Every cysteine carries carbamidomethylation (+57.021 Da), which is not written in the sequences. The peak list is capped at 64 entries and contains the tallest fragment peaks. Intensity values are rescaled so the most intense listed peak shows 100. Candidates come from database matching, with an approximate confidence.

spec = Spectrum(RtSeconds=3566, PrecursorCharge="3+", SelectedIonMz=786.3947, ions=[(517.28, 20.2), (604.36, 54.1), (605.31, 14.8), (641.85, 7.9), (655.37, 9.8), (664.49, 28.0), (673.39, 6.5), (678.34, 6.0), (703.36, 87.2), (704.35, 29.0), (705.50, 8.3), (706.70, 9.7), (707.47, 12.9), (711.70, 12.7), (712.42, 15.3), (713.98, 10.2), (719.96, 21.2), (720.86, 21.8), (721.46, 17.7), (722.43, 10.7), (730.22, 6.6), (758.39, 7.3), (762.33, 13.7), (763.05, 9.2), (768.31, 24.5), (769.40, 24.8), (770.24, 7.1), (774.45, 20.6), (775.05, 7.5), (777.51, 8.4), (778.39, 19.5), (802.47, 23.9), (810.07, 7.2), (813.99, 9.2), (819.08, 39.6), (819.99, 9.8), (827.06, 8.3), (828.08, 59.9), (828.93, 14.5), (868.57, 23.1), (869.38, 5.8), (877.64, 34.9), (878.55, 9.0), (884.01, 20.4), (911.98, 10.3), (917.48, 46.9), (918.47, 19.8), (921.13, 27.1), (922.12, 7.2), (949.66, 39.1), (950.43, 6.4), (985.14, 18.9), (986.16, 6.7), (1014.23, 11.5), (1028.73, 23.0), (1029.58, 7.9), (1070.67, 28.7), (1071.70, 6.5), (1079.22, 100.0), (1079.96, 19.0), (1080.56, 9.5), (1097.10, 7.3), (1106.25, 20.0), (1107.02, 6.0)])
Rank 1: SITSAMNELQHDLDVVSDALAK
Estimated probability: 99%
Next best: none
Modifications: none | Molecular formula: C99H165N27O37S | Calculated monoisotopic mass: 2356.1580 Da | Mass error: +1.8 ppm | Matched intensity: 68% | Backbone bonds with an ion: 17 of 21 | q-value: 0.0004 | Observed mass: 2356.162 Da
Interpreted peaks: 517.28 y5, 604.36 y6, 605.31 y6 M+1, 641.85 y12 2+, 664.49 b12 2+, 703.36 y7, 704.35 y7 M+1, 720.86 b13 2+, 762.33 y14 2+, 778.39 b14 2+, 802.47 y8, 819.08 b15-H2O 2+, 827.06 y15 2+, 828.08 b15 2+, 868.57 b16-H2O 2+, 877.64 b16 2+, 884.01 y16 2+, 917.48 y9, 918.47 y9 M+1, 921.13 b17 2+, 949.66 y17 2+, 985.14 y18 2+, 1014.23 b19 2+, 1028.73 y19 2+, 1070.67 b20 2+, 1079.22 y20 2+, 1097.10 b21-H2O 2+, 1106.25 b21 2+

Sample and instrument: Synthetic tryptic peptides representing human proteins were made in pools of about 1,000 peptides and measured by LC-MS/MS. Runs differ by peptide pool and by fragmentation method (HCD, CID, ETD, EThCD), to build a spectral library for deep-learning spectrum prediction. Sample conditions: run type: standard; material: synthetic tryptic peptide pool. Acquisition: CID on Orbitrap Fusion ETD. Low-resolution MS/MS; allow 0.5 m/z on fragment masses. The sample consists of synthetic peptides.